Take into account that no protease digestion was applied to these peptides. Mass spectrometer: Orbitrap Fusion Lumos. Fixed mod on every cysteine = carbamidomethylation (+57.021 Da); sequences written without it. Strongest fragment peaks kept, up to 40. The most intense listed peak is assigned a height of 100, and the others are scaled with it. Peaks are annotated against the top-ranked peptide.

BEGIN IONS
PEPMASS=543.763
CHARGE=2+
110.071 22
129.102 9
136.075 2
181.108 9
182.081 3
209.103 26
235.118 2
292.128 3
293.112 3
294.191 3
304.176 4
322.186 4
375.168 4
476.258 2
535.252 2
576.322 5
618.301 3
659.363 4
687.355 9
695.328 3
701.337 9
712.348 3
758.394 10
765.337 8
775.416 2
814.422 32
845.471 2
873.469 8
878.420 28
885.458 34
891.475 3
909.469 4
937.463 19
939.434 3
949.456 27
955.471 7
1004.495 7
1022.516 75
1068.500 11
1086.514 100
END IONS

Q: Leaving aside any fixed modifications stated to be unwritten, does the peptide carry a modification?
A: Yes. To be listed: oxidation on M4.

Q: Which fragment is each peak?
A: 110.071 -> Imm-H; 181.108 -> a(2); 209.103 -> b(2); 294.191 -> a(3); 304.176 -> b(3)-H2O; 322.186 -> b(3); 375.168 -> y(3); 535.252 -> parent-NH3²⁺; 618.301 -> y(5); 695.328 -> b(6)-NH3; 701.337 -> y(6)-CH4SO; 712.348 -> b(6); 765.337 -> y(6); 814.422 -> y(7)-CH4SO; 873.469 -> b(8)-CH4SO; 878.420 -> y(7); 885.458 -> y(8)-CH4SO; 909.469 -> a(8); 937.463 -> b(8); 949.456 -> y(8); 1086.514 -> parent

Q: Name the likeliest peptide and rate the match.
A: HAIM(+15.99)RSPQM (prob. 99%)

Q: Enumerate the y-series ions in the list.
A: y3, y5, y6, y7 and y8.

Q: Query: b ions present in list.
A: b2, b3, b6 and b8.